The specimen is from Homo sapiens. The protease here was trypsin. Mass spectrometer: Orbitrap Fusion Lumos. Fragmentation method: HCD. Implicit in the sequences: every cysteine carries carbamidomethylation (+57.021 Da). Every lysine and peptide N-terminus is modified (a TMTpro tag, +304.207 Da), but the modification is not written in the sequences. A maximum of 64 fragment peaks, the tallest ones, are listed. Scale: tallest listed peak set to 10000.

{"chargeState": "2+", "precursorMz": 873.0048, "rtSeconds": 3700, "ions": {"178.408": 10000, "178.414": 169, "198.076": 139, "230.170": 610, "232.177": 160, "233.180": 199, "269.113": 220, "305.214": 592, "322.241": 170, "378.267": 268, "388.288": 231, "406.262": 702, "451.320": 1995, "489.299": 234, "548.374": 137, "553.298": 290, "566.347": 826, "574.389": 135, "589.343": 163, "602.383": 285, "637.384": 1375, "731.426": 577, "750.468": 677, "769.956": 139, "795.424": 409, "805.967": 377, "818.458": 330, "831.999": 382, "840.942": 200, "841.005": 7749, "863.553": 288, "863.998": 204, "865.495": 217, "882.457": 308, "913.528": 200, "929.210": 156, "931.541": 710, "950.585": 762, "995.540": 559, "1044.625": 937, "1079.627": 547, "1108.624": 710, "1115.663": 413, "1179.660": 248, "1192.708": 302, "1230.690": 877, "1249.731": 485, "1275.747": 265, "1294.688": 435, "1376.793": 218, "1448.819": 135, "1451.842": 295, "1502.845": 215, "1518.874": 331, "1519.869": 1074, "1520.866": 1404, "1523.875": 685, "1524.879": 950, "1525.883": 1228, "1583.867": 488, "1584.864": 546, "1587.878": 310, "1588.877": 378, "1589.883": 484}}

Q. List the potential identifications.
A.
#1 TM[Oxidation]LESLIADK [99%]

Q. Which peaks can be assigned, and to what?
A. parent-CH4SO^2 = 841.005, y(1) = 451.320, y(3) = 637.384, b(7)-CH4SO = 1044.625, b(9)-CH4SO = 1230.690, y(2) = 566.347, y(6) = 950.585, b(6)-CH4SO = 931.541, b(7) = 1108.624, b(1) = 406.262, y(4) = 750.468, whole tag = 305.214, b(4)-CH4SO = 731.426, b(6) = 995.540, y(7) = 1079.627, b(9) = 1294.688, b(8)-CH4SO = 1115.663, b(4) = 795.424, b(5)-CH4SO = 818.458, b(5) = 882.457, y(8) = 1192.708, b(2) = 553.298, y(5) = 863.553, b(3)-CH4SO = 602.383, a(1) = 378.267, y(9)-CH4SO = 1275.747, b(8) = 1179.660, b(2)-CH4SO = 489.299, parent-H2O^2 = 863.998

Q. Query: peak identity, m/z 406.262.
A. The identity of the m/z 406.262 peak is b(1): the first residue (T), charge 1+.